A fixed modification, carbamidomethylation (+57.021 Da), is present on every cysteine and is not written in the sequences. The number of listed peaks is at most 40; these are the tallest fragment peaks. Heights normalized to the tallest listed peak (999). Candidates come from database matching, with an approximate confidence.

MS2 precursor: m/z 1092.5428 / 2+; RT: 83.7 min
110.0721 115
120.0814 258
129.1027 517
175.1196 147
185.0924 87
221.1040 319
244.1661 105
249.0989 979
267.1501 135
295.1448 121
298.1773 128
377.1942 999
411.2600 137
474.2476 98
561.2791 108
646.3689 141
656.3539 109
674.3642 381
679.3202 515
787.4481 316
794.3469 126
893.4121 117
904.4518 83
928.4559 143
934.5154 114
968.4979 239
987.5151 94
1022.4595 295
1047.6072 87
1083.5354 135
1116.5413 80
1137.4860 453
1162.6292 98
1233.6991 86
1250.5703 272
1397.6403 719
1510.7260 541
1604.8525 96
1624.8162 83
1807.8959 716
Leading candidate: [Gln->pyro-Glu]-QHKPSIIFIDEVDSLCGSR
Confidence: very strong, 99%
Other candidates: nothing close
Molecular formula: C95H150N26O31S | Precursor error: +1.3 ppm | Share of listed intensity explained: 86% | Bond coverage: 13 of 18
Explained peaks:
377.19: b3
249.10: b2
1397.64: y12
1807.90: y16
1510.73: y13
679.32: y6
1137.49: y10
674.36: b6
221.10: a2
787.45: b7
1022.46: y9
1250.57: y11
120.08: F immonium
968.50: y17 2+
175.12: y1
646.37: a6
411.26: internal-PSII
1083.54: parent-H2O 2+
298.18: internal-PSI
794.35: y7
893.41: y8
110.07: H immonium
934.52: b8
656.35: b6-H2O
561.28: b5
474.25: b4
1162.63: b10
185.09: internal-PS
1047.61: b9
904.45: y16 2+

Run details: The material is from Homo sapiens. The sample: material: bladder tissue; method: LC-MS/MS, Q Exactive HF. Protein digestion was performed with trypsin. Ion dissociation was performed by HCD.